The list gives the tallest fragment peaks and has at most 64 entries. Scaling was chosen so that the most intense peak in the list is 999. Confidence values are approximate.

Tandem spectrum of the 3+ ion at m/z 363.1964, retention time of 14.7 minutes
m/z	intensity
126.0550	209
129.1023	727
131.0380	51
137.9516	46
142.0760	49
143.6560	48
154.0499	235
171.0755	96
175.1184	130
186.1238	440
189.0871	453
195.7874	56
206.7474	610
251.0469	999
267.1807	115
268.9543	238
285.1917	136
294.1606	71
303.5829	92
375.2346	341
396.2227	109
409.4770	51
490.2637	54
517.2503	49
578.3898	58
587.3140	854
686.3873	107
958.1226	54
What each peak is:
- 175.12: y1 +R
- 375.23: y3 +TV
- 490.26: y4 +D
- 587.31: y5 +P
- 294.16: y5++
- 686.39: y6 +V
- 189.09: a2
- 285.19: int. GKV
First choice: SEGKVPDTVR (confidence 0.99)
Elemental formula: C45H78N14O17
Theoretical neutral mass: 1086.5669 Da
Explained intensity: 33%
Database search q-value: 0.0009
Precursor neutral mass: 1086.567 Da

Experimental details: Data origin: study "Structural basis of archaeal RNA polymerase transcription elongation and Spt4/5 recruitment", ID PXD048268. This sample is of Pyrococcus furiosus origin. Protease used: trypsin. Spectrometer: Q Exactive HF.